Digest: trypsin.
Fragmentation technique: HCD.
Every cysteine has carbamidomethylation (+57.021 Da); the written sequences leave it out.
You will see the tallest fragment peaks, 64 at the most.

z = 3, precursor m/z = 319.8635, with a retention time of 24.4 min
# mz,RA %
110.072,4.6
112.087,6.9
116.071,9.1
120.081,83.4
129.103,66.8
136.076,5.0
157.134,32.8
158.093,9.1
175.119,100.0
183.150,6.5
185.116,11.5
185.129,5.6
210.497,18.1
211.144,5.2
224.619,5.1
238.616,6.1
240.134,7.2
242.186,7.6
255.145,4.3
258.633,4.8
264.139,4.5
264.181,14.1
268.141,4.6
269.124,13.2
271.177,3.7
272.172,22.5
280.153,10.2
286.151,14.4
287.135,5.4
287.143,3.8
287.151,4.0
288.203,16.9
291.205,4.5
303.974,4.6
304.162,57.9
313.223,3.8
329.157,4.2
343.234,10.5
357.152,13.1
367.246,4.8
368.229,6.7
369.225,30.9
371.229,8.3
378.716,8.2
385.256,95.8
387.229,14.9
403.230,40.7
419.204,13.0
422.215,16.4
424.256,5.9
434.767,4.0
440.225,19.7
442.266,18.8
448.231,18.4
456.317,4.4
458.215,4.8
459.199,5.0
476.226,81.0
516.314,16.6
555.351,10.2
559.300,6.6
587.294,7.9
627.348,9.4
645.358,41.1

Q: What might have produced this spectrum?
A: ALKEIVER
Reliability: 0.99

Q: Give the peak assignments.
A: y1 = 175.119 | y2 = 304.162 | y3 = 403.230 | y4 = 516.314 | y5 = 645.358 | y6++ = 387.229 | b2 = 185.129 | b3 = 313.223 | b4 = 442.266 | b5 = 555.351 | y1-NH3 = 158.093 | y2-H2O = 286.151 | y2-NH3 = 287.135 | y5-H2O = 627.348 | y6-NH3++ = 378.716 | y7-H2O++ = 434.767 | b4-H2O = 424.256 | a2 = 157.134 | LKE internal = 371.229 | imm. R-NH3 = 112.087

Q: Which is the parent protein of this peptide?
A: Caprin-1 (Caprin1, Q60865), residues 230 to 237.

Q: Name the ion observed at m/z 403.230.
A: It is y3 at m/z 403.230: the last 3 residues (VER), charge 1+.

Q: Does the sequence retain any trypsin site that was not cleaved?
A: 1 (after K3).

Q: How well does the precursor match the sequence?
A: The computed m/z is 319.8624; the error is therefore +3.3 ppm.